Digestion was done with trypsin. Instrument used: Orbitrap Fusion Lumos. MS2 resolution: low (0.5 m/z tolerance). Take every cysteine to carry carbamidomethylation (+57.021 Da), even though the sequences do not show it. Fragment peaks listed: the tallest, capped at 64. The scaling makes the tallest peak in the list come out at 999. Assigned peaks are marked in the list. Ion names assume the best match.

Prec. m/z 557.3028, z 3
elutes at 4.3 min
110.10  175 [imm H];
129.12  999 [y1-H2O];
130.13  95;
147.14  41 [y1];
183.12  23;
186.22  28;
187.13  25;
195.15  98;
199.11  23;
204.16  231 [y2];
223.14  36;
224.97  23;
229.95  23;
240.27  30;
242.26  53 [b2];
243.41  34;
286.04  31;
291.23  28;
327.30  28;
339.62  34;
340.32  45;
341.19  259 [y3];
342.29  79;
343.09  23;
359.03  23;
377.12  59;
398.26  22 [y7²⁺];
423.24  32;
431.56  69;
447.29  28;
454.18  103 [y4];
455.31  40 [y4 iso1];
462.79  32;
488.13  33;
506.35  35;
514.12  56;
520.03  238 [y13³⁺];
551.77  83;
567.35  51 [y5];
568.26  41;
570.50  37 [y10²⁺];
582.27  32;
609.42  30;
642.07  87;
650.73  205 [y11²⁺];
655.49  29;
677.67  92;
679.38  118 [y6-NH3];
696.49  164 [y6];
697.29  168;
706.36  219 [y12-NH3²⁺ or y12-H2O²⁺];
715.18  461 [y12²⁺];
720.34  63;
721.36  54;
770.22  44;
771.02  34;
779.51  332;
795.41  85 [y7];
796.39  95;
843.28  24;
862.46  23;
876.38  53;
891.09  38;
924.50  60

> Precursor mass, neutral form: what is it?
(m/z − 1.00728) × 3 = 1668.887 Da.

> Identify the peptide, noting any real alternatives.
  IKECSEKVELIHGK	0.98

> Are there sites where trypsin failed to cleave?
2, namely after K2 and K7.

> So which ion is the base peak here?
It is y1-H2O at m/z 129.12: the last residue (K), charge 1+ after loss of water.

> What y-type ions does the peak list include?
y1, y2, y3, y4, y5, y6, y7, y10, y11, y12 and y13.